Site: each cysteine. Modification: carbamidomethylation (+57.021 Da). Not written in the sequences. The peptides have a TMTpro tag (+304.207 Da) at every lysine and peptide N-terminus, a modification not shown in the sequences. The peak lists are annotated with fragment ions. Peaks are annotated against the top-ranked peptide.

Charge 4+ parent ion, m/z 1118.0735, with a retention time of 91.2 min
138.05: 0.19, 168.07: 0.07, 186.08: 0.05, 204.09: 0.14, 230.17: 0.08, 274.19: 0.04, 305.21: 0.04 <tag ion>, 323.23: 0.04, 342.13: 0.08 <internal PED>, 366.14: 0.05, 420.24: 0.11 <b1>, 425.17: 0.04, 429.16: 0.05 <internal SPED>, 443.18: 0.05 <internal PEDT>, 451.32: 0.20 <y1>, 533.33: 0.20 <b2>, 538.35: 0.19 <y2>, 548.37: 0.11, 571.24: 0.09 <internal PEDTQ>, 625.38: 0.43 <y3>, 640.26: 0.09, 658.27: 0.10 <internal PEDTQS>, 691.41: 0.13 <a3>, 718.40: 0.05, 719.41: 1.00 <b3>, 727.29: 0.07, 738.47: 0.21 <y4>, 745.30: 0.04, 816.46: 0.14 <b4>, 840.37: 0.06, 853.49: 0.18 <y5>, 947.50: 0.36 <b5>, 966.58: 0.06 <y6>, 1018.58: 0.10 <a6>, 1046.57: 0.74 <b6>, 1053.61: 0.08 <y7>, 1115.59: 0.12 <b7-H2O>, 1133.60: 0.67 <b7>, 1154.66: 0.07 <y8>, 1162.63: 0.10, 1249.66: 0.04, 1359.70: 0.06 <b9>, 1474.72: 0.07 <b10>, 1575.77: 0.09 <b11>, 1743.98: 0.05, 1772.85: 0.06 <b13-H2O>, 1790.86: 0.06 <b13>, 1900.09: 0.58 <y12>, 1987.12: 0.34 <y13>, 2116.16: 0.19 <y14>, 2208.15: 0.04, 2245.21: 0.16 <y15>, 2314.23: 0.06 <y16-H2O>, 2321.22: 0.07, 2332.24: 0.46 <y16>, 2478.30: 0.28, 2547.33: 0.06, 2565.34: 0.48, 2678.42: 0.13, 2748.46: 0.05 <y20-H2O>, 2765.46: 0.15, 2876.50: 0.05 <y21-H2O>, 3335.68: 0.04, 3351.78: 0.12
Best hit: DLWPMVSPEDTQSLSFSEESPSKETSLDISSK (prob. 99%)
Matched intensity: 74%
Backbone bonds with an ion: 24 of 31
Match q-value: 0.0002

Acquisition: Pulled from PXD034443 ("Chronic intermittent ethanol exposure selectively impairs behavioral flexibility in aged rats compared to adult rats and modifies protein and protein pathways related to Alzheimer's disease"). The sample derives from Rattus norvegicus. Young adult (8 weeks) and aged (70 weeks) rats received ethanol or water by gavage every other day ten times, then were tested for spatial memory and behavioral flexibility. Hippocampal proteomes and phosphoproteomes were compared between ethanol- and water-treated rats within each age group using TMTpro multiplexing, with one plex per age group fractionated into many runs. Cleaved with trypsin. Instrument for these spectra: Q Exactive HF.